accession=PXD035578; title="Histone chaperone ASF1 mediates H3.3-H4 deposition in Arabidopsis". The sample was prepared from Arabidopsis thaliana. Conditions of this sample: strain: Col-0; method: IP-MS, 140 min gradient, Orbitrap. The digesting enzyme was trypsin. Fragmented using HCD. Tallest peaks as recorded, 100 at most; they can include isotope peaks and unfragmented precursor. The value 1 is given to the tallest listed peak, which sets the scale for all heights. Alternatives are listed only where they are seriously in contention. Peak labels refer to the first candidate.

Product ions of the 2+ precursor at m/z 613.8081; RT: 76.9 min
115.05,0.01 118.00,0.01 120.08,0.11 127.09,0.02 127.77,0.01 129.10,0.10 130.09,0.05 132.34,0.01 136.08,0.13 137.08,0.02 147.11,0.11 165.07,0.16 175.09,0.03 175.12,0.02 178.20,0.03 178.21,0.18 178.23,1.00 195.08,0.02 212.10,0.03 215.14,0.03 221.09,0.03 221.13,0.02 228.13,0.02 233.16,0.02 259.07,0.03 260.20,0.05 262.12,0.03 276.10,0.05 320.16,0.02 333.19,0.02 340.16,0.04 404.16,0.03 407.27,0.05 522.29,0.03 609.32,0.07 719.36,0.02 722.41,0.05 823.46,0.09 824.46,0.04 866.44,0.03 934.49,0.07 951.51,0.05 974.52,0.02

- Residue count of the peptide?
  A total of 10 residues.

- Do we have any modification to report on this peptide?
  Yes. On the peptide: oxidation on M1.

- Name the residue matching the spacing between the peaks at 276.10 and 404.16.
  Observed difference: 128.06. Matching residue: glutamine (Q). Residue mass: 128.06.

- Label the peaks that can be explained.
    147.11 y1 +K
  260.20 y2 +L
  407.27 y3 +F
  522.29 y4 +D
  609.32 y5 +S
  722.41 y6 +L
  823.46 y7 +T
  951.51 y8 +Q
  276.10 b2 +M(ox)Q
  404.16 b3 +Q
  129.10 y1-H2O
  130.09 y1-NH3
  934.49 y8-NH3
  212.10 b2-CH4SO
  259.07 b2-NH3
  340.16 b3-CH4SO
  120.08 Imm-F
  824.46 y7 isotope

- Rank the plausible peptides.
  M(ox)QQTLSDFLK
Conf.: 99%

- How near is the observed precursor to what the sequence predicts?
  The expected m/z is 613.8079, making the error +0.3 ppm.

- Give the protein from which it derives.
  Protein MRG1 (MRG1, Q94C32), residues 281 to 290 (not unique: other genes encoding it, 4).

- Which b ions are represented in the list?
  b2 and b3.